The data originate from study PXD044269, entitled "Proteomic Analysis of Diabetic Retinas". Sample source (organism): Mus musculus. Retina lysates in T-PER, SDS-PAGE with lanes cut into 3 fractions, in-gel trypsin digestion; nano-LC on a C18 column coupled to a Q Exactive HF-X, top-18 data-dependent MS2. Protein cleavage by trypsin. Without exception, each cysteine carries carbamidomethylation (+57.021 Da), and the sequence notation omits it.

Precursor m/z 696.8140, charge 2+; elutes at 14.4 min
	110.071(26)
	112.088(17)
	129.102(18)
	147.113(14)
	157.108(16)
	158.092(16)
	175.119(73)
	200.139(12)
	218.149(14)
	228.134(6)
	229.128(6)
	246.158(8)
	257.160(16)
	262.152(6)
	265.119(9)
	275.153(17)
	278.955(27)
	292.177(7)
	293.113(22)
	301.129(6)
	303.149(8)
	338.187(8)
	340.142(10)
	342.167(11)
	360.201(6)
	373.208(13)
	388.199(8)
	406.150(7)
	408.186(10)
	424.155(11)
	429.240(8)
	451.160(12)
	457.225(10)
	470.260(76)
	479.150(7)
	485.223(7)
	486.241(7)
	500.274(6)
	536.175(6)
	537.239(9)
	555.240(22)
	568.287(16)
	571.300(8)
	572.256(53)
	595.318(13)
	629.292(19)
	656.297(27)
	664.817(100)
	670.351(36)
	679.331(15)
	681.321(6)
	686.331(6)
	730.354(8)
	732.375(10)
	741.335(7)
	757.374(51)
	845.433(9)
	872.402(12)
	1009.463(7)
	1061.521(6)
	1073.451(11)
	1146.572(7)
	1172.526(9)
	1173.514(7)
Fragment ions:
175.119	y1
246.158	y2
360.201	y3
1073.451	y9
537.239	y9++
457.225	b3
572.256	b4
408.186	b6++
157.108	y1-H2O
158.092	y1-NH3
229.128	y2-NH3
571.300	y6-CH4SO
757.374	y7-CH4SO
872.402	y8-CH4SO
1009.463	y9-CH4SO
1172.526	y10-CH4SO
303.149	b2-NH3
555.240	b4-NH3
292.177	a2
429.240	a3
664.817	precursor-CH4SO++
110.071	Imm-H
112.088	Imm-R-NH3
Hits:
1) RYHDWGAM[Oxidation]NAR	99%
Mass error: -1.3 ppm
Matched intensity: 47%
Bonds covered: 7 of 10
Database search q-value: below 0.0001
Precursor neutral mass: 1391.613 Da
Residues the ladder does not order: R1-Y2, W5-G6, A7-M8